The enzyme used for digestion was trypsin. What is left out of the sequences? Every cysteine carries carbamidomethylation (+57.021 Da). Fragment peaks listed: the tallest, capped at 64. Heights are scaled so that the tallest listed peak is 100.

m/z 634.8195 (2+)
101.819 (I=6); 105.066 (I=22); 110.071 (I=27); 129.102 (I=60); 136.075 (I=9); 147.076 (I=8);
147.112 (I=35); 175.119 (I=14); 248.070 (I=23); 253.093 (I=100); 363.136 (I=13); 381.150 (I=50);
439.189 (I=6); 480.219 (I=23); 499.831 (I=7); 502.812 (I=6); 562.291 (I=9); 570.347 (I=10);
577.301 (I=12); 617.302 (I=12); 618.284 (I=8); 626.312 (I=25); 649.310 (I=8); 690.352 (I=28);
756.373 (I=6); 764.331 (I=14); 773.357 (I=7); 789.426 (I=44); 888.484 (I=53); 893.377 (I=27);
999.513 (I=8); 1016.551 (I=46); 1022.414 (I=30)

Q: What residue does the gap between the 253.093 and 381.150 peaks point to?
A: For a gap of 128.057, the match is glutamine (Q), with residue mass 128.059.

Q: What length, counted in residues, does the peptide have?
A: A total of 11 residues.

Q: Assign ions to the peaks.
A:
y1 +R	175.12
y5	562.29
y6 +Q	690.35
y7 +V	789.43
y8 +V	888.48
y9 +Q	1016.55
y10^2+ +H	577.30
b2 +DH	253.09
b3 +Q	381.15
b4 +V	480.22
y9-NH3	999.51
b3-H2O	363.14
prec-NH3^2+	626.31
imm(H)	110.07

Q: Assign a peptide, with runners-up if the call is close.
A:
1) DHQVVQTTANR - 99%

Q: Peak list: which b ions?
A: b2, b3 and b4.

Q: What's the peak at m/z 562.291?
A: The ion y5 accounts for m/z 562.291: the last 5 residues (TTANR), charge 1+.